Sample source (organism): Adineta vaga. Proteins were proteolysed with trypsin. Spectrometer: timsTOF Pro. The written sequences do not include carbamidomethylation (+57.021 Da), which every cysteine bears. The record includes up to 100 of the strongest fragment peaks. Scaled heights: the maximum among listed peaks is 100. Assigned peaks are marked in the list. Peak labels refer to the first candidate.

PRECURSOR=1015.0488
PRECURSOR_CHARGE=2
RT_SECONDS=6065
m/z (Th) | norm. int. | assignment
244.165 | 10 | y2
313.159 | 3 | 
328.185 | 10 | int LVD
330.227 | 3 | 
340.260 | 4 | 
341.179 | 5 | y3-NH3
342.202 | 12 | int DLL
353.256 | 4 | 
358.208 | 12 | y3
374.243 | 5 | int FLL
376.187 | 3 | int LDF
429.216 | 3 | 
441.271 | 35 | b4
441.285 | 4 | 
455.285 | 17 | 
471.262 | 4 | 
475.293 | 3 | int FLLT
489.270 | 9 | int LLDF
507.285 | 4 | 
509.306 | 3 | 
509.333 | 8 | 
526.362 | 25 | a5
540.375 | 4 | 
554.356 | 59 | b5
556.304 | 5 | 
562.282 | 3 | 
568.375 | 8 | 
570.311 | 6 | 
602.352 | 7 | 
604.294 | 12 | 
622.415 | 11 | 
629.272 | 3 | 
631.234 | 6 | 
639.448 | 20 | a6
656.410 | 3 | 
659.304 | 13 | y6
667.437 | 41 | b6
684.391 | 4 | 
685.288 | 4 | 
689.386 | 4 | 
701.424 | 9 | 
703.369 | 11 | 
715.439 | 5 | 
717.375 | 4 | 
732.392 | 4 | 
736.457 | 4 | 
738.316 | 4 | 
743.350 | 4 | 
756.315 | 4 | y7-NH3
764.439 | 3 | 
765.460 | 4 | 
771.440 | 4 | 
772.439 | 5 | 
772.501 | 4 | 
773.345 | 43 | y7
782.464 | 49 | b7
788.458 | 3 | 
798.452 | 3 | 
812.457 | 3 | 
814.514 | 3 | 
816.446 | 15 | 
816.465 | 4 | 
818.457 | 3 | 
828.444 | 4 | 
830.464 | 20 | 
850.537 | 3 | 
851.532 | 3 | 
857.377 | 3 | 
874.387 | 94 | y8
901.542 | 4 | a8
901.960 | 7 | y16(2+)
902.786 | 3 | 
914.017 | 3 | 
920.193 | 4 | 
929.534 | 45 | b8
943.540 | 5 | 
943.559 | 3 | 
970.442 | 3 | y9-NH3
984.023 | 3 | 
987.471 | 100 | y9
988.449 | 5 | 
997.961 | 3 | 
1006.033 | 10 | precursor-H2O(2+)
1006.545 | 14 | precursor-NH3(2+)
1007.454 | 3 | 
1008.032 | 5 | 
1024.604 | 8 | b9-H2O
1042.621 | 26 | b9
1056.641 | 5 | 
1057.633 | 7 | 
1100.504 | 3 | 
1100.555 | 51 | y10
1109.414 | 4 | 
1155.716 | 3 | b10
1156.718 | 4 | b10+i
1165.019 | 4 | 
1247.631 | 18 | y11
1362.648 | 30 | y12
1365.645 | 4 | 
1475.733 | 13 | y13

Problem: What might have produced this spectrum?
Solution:
- LLVDLLDFLLTNDDANPK: 0.99

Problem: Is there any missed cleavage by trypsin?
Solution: No missed sites.

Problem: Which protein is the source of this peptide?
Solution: HECT-type E3 ubiquitin transferase (JYZ213_LOCUS19605, A0A814LRF8, Adineta steineri), residues 3969 to 3986 (not unique: other genes encoding it, 10).

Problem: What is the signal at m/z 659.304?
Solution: Identity of m/z 659.304: y6 - the last 6 residues (DDANPK), charge 1+.

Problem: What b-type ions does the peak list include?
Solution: b4, b5, b6, b7, b8, b9 and b10.